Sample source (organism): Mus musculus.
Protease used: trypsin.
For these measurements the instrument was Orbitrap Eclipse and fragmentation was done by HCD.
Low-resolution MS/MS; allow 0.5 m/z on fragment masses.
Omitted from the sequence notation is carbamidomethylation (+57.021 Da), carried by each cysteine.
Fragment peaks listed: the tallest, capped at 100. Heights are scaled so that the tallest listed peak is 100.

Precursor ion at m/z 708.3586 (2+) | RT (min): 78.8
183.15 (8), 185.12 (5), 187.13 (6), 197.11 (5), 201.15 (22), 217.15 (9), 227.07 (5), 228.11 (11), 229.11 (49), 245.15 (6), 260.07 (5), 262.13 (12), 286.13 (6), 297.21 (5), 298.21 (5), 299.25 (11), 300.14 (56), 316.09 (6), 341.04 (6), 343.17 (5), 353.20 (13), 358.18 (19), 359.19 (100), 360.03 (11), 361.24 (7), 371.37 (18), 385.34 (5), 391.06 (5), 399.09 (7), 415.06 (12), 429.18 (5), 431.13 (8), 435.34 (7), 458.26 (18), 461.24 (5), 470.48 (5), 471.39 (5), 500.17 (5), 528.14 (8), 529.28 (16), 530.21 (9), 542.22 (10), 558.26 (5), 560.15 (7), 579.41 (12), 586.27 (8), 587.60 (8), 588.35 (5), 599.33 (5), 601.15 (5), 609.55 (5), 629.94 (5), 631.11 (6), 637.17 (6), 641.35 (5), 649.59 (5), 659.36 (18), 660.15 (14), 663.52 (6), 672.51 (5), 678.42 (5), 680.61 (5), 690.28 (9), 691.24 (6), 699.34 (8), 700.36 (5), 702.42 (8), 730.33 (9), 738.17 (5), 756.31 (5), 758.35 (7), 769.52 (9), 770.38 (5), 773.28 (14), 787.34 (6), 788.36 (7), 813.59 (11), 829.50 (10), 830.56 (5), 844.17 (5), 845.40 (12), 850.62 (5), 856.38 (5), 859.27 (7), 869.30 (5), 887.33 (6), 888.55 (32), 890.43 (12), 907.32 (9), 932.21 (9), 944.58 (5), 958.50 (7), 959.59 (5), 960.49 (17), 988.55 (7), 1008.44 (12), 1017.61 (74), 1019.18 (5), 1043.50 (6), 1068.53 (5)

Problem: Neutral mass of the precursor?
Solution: The expression (m/z − 1.00728) × 2 evaluates to 1414.703 Da.

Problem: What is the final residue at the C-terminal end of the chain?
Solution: Lysine, K.

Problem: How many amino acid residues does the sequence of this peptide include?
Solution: Peptide length = 13 residues.

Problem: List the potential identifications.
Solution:
1) LDAVEDLMAVPDK (prob. 0.99)

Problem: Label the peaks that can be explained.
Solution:
a(2)	201.15
b(2)	229.11
y(2)-17	245.15
y(2)	262.13
b(3)	300.14
y(3)	359.19
y(3) 13C	360.03
y(4)	458.26
y(5)	529.28
y(7)	773.28
b(8)	887.33
y(8)	888.55
b(9)	958.50
b(9) 13C	959.59
y(9)	1017.61

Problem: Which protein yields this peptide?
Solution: DNA mismatch repair protein Msh6 (Msh6, P54276), residues 789 to 801.

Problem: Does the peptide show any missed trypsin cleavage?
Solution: Missed cleavages: none.